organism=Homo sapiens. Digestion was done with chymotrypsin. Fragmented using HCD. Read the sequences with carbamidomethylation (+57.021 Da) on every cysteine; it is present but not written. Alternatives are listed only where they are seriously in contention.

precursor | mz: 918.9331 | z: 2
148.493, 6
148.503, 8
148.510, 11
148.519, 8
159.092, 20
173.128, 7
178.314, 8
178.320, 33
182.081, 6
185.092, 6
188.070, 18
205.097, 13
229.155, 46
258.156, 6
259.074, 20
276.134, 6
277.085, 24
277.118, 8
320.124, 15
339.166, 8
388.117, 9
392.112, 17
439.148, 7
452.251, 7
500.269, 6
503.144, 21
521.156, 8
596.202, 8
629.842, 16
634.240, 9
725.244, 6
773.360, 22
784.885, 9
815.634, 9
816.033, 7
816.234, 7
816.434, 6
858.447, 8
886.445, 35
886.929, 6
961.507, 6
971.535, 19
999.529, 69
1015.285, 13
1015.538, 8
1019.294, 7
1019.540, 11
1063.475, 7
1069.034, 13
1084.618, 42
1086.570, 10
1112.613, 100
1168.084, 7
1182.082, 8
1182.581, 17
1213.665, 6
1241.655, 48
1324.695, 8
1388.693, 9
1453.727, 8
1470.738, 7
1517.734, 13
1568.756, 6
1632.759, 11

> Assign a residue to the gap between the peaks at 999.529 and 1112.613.
A gap of 113.084 fits leucine or isoleucine (L/I), residue mass 113.084.

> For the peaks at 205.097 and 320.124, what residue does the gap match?
The spacing comes out at 115.027. That corresponds to aspartate (D), residue mass 115.027.

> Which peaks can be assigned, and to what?
imm W	159.09
y(1)+	205.10
b(2)+	258.16
int. EM[Oxidation]-H2O	259.07
int. EM[Oxidation]	277.09
y(2)+	320.12
int. M[Oxidation]ED	392.11
b(9)++	500.27
int. EM[Oxidation]ED	521.16
y(4)+	596.20
y(5)+	725.24
b(7)+	773.36
a(8)+	858.45
b(8)+	886.45
precursor-CH4SO++	886.93
a(9)+	971.54
b(9)+	999.53
a(10)+	1084.62
b(10)+	1112.61
a(11)+	1213.67
b(11)+	1241.66
b(12)-CH4SO+	1324.70
b(12)+	1388.69
b(13)-CH4SO+	1453.73
b(13)+	1517.73
b(14)-CH4SO+	1568.76
b(14)+	1632.76

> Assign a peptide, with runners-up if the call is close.
TRMGPTELLIEM[Oxidation]EDW [99%]

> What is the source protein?
Fibrinogen beta chain (FGB, P02675), residues 333 to 347.